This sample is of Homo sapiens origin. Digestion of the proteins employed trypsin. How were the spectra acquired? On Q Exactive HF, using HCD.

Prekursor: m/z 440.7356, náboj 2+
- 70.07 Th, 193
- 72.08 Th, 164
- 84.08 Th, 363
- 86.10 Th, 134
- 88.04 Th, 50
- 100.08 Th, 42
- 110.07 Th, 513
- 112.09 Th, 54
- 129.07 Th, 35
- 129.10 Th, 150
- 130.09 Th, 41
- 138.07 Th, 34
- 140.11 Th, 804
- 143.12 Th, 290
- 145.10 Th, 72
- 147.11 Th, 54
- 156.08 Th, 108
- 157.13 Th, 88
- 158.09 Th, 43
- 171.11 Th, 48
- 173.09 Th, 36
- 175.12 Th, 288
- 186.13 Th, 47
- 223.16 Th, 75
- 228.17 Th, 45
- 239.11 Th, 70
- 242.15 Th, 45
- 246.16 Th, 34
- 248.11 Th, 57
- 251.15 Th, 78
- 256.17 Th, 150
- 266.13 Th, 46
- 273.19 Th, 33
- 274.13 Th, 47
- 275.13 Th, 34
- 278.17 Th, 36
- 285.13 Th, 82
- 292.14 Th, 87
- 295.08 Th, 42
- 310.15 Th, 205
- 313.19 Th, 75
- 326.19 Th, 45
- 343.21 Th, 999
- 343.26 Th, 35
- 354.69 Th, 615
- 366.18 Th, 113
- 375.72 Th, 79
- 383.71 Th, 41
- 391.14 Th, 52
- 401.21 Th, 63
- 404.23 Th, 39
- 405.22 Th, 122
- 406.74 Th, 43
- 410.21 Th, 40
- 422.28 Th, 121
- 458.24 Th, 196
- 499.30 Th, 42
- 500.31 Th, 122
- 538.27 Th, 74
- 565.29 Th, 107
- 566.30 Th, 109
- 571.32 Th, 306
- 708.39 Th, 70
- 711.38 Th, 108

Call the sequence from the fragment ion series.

The precursor has m/z 440.7356 and charge 2+, which gives a neutral mass of 879.457 Da.

Here is the y series, read from the C-terminus and starting from water plus a proton (19.018):
y1 175.12: +156.10 = R
y2 246.16: +71.04 = A
y3 343.21: +97.05 = P
y4 458.24: +115.03 = D
y5 571.32: +113.08 = L/I
y6 708.39: +137.07 = H
From the end of the y ladder to the whole peptide (MH+): 172.07 = tentatively A + T, order unknown

From the N-terminus, the b series, with one proton (1.007) as its origin:
b2 173.09: +172.08 = tentatively A + T, order unknown
b3 310.15: +137.06 = H
b5 538.27: +228.12 = tentatively D + L/I, or E + V, order unknown
How far from the last b ion to MH+ minus water? 324.18 = a gap that this step does not resolve

So far the sequence reads {172.08}HLDPAR, with masses in place of the unread parts. L stands for leucine or isoleucine, which have the same mass.

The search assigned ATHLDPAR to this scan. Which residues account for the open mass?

172.08 = AT (calculated 172.085)
Peptide mass: 879.456 Da (calculated).

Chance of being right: 99%
Fragment matches:
y1	175.12
y2	246.16
y3	343.21
y4	458.24
y5	571.32
y6	708.39
y6^2	354.69
y7^2	405.22
b2	173.09
b3	310.15
b5	538.27
y1-17	158.09
y3-17	326.19
b3-18	292.14
a2	145.10
internal-HL-28	223.16
internal-TH	239.11
internal-HL	251.15
internal-HLD	366.18
immonium P	70.07
immonium L/I	86.10
immonium D	88.04
immonium H	110.07
immonium R-17	112.09